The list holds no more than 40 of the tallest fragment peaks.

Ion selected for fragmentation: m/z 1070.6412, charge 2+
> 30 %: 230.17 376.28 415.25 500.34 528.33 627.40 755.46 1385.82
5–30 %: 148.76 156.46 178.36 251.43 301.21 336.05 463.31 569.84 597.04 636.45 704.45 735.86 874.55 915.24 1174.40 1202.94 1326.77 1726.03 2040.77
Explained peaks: 230.17 (intact tag); 301.21 (b1+); 376.28 (y1+); 415.25 (b2+); 463.31 (y2+); 500.34 (a3+); 528.33 (b3+); 627.40 (b4+); 704.45 (y4+); 755.46 (b5+); 874.55 (y6+); 1385.82 (y11+); 1726.03 (y14+)
Putative peptide: (tmt)-ANIVQPLAETGLQLSK(tmt)
P(correct): 99%
Formula: C90[13C]8H168N22[15N]2O28
Share of listed intensity explained: 70%
Backbone bonds with an ion: 9 of 15
Protein match: Acyl-CoA dehydrogenase family member 11 (ACAD11, Q709F0)
Species: Homo sapiens
Neutral mass: 2139.268 Da
Termini: one end was not made by the enzyme
Stretches of unproven order: P6-T10, G11-L12, Q13-L14

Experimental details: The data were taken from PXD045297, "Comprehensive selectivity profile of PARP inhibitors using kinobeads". The sample was sourced from Homo sapiens. Conditions of this sample: material: lysate mix of HEK293, K-562, HepG2 cells and placenta; method: kinobeads pull-down, TMT labelled. Protease: trypsin.